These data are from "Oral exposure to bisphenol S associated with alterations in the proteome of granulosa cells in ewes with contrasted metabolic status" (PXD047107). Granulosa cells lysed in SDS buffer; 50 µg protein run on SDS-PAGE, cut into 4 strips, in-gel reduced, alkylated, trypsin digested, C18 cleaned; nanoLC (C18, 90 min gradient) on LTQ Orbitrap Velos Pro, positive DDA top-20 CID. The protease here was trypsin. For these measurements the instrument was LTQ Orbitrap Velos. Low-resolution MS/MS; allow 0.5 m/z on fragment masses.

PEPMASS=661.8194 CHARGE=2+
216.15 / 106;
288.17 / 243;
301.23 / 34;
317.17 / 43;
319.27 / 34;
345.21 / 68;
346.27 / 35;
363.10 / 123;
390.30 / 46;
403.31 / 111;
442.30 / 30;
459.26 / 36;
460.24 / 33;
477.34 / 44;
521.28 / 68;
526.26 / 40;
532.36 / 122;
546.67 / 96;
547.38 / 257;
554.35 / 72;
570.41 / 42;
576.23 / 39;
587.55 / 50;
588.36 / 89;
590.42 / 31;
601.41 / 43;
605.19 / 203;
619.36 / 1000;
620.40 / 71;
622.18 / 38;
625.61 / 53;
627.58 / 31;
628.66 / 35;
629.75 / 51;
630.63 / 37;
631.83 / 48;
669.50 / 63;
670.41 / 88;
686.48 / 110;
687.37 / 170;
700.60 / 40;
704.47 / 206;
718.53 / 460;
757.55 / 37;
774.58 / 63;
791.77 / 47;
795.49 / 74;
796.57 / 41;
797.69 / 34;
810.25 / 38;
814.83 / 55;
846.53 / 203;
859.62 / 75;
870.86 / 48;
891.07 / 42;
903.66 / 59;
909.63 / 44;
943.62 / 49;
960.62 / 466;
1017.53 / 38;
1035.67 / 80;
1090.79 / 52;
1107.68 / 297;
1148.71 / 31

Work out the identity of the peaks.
{"288.17": "y2", "403.31": "y3", "532.36": "y4", "619.36": "y5", "718.53": "y6", "846.53": "y7", "960.62": "y8", "1107.68": "y9", "216.15": "b2", "363.10": "b3", "477.34": "b4", "704.47": "b6", "1035.67": "b9", "1148.71": "b10", "601.41": "y5-H2O", "943.62": "y8-NH3", "345.21": "b3-H2O", "459.26": "b4-H2O", "588.36": "b5-NH3", "686.48": "b6-H2O", "687.37": "b6-NH3", "1017.53": "b9-H2O", "605.19": "b5 or y10²⁺", "620.40": "y5+i"}

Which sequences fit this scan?
  NTFNQVSEDLR (0.99)

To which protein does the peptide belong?
Fibrinogen alpha chain (JEQ12_007053, A0A835ZZ97), residues 154 to 164 (not unique: other genes encoding it, 1).

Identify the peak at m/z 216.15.
m/z 216.15 is b2: the first 2 residues (NT), charge 1+.

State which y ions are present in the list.
y2, y3, y4, y5, y6, y7, y8 and y9.

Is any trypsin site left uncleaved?
It has none.